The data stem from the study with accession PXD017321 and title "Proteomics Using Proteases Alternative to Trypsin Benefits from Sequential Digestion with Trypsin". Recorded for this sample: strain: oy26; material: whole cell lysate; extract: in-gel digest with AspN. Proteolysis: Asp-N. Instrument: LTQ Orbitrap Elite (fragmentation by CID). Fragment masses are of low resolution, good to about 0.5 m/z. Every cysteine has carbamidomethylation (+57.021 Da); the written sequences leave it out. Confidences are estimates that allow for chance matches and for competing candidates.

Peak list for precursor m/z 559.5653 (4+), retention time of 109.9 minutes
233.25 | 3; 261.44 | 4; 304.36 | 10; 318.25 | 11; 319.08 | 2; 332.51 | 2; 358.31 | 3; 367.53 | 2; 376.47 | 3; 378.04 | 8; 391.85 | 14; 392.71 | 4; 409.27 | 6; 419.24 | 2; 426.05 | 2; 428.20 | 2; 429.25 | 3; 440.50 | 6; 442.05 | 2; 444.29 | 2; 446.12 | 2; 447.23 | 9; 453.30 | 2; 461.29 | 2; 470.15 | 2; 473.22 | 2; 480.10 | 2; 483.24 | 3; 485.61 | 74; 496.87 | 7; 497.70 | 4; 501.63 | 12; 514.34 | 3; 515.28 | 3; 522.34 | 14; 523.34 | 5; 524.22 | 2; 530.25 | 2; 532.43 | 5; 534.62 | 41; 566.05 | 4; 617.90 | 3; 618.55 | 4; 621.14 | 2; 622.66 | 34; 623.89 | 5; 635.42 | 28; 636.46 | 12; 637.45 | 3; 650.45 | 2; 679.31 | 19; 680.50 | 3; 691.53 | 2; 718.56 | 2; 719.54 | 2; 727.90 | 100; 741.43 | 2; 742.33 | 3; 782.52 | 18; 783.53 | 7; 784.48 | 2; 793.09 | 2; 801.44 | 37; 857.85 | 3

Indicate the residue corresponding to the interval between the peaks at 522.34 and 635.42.
A difference of 113.08 is observed; it matches leucine or isoleucine (L/I), residue mass 113.08.

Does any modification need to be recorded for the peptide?
Modifications to report: none.

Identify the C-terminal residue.
H, histidine.

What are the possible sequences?
* DRHLIFPLLEFLSLRQTH - secure

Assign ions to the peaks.
mz,ion
741.43,y6
501.63,y8^2
622.66,y10^2
679.31,y11^2
727.90,y12^2
485.61,y12^3
801.44,y13^2
534.62,y13^3
409.27,b3
522.34,b4
635.42,b5
318.25,b5^2
782.52,b6
391.85,b6^2
447.23,y11-H2O^3
636.46,b5+i
783.53,b6+i